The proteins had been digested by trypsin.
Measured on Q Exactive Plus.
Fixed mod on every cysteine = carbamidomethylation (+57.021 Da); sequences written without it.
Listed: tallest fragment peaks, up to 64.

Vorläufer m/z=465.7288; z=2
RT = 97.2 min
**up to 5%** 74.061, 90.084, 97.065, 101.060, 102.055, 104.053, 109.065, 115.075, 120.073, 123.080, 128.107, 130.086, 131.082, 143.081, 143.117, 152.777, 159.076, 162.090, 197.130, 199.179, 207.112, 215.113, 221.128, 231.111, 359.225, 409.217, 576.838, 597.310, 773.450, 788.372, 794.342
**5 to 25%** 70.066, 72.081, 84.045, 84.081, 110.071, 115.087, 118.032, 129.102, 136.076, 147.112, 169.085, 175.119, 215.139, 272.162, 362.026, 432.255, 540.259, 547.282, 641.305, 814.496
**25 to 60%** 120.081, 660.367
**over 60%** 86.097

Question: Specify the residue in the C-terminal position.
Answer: Arginine, symbol R.

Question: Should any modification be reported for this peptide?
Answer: No.

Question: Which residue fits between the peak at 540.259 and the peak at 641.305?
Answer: The observed gap, 101.046, agrees with the residue mass of threonine (T), 101.048.

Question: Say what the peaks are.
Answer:
- y1+, 175.12
- y3+, 409.22
- y4+, 540.26
- y5+, 641.31
- y6+, 788.37
- b2+, 143.08
- a2+, 115.09
- Imm-T, 74.06
- Imm-M, 104.05
- Imm-F, 120.08

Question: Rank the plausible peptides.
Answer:
#1 AAFTMFSR (almost certain, 99%)

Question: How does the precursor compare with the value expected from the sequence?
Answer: A theoretical m/z of 465.7287 puts the error at +0.1 ppm.